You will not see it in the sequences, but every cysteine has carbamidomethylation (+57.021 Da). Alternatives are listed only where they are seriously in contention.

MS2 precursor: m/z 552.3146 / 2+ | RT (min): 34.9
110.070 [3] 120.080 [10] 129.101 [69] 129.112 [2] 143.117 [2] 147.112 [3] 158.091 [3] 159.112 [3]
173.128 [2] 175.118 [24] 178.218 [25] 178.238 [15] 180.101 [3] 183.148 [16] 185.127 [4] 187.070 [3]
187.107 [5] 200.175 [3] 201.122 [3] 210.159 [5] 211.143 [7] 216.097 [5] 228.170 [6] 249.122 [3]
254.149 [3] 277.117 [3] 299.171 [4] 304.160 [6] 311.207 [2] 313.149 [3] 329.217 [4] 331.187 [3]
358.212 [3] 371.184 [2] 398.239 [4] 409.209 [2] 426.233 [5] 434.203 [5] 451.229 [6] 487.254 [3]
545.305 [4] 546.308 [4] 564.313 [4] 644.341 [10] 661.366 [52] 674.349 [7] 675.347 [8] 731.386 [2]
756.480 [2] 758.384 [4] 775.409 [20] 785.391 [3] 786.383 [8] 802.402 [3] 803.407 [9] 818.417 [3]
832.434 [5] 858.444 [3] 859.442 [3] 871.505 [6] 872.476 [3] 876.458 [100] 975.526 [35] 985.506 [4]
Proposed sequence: KVTNPLFER (0.99)
Intensity explained: 60% | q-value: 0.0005 | Observed mass: 1102.615 Da | Residues whose order the peaks leave open: none
Peaks accounted for: y1 175.118; y2 304.160; y3 451.229; y4 564.313; y5 661.366; y5^2 331.187; y6 775.409; y7 876.458; y8 975.526; b2 228.170; b3 329.217; y1-NH3 158.091; y3-NH3 434.203; y4-H2O 546.308; y5-NH3 644.341; y6-NH3 758.384; y7-H2O 858.444; b2-H2O 210.159; b2-NH3 211.143; b3-H2O 311.207; b4-NH3 426.233; a2 200.175; VT-CO internal 173.128; VT internal 201.122; TN internal 216.097; FE-CO internal 249.122; FE internal 277.117; TNP internal 313.149; PLF internal 358.212; PLFE internal 487.254; immonium F 120.080; immonium R 129.112; y7-H2O iso1 859.442

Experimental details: The sample under study is from Arabidopsis thaliana. Sample conditions: strain: Col-0; method: IP-MS, 140 min gradient, Orbitrap. Digest: trypsin. Tandem mass spectra were obtained by HCD.